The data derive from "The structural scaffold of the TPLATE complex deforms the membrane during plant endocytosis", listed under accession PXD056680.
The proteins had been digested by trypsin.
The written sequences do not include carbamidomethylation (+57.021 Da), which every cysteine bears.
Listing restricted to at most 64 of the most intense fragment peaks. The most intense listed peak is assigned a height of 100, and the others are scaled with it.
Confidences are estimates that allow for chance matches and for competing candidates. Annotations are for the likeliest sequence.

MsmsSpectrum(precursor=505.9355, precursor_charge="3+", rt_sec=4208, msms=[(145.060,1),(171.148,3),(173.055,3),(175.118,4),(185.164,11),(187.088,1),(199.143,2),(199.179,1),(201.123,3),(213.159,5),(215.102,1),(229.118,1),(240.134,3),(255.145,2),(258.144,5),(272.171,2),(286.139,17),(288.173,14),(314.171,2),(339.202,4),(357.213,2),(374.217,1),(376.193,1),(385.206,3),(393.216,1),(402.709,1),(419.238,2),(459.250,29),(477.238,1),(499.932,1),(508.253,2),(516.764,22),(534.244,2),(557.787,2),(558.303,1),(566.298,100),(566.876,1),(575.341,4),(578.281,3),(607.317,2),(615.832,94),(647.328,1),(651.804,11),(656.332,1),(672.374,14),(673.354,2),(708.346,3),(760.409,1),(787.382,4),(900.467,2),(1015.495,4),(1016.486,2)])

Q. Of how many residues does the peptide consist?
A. Residue count: 13.

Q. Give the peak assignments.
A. [(175.118, "y_1 +R"), (272.171, "y_2 +P"), (419.238, "y_3 +F"), (575.341, "y_4 +R"), (288.173, "y_4++"), (402.709, "y_6++ +ND"), (459.250, "y_7++ +I"), (516.764, "y_8++ +D"), (566.298, "y_9++ +V"), (615.832, "y_10++ +V"), (672.374, "y_11++ +I"), (173.055, "b_2 +GD"), (286.139, "b_3 +I"), (385.206, "b_4 +V"), (255.145, "y_2-NH3"), (787.382, "y_6-NH3"), (900.467, "y_7-NH3"), (1015.495, "y_8-NH3"), (508.253, "y_8-NH3++"), (557.787, "y_9-NH3++"), (607.317, "y_10-NH3++"), (145.060, "a_2"), (258.144, "a_3"), (357.213, "a_4"), (499.932, "prec-H2O+++"), (171.148, "int. VV-CO"), (185.164, "int. IV-CO"), (199.143, "int. VV"), (201.123, "int. DI-CO"), (213.159, "int. IV"), (215.102, "int. VD"), (229.118, "int. DI"), (314.171, "int. VVD")]

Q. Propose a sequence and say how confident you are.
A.
* GDIVVDINDRFPR (0.99)